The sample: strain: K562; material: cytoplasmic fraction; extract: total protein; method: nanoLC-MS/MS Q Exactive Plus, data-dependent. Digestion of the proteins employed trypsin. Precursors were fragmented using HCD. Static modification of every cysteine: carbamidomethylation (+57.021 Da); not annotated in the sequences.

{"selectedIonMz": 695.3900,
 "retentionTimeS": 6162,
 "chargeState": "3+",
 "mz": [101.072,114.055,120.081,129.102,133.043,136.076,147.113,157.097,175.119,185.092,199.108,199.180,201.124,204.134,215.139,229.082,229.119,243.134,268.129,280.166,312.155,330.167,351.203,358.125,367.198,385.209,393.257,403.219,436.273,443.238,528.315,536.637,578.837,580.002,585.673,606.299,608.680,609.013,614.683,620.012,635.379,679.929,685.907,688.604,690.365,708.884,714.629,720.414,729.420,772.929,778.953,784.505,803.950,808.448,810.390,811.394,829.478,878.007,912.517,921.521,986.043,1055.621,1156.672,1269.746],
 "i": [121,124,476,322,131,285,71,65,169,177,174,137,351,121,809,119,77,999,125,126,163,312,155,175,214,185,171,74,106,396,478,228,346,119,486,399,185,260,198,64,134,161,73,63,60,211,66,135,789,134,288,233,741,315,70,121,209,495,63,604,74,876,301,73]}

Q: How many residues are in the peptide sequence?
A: Number of residues: 20.

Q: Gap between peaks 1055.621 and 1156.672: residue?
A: The match is threonine (T): gap 101.051, residue mass 101.048.

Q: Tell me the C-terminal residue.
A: Arginine (R)

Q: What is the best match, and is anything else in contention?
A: {"LESPTVSTLTPSSPGKLLTR": "99%"}

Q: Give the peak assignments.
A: b2 = 243.134, y10 = 1055.621, a2 = 215.139, y14^2+ = 729.420, y18^2+ = 921.521, y17^2+ = 878.007, y17^3+ = 585.673, y10^2+ = 528.315, int TV = 201.124, y11^2+ = 578.837, b3 = 330.167, y11 = 1156.672, y15^2+ = 778.953, y7 = 784.505, y16^2+ = 829.478, y18^3+ = 614.683, int SPTV = 385.209, int SP = 185.092, int PT = 199.108, y1 = 175.119, b3-H2O = 312.155, y14-H2O^2+ = 720.414, y12^2+ = 635.379, y8^2+ = 436.273, y19^2+ = 986.043, int STLT = 403.219, y12 = 1269.746, y13^2+ = 685.907, int SP-CO = 157.097, y18-H2O^2+ = 912.517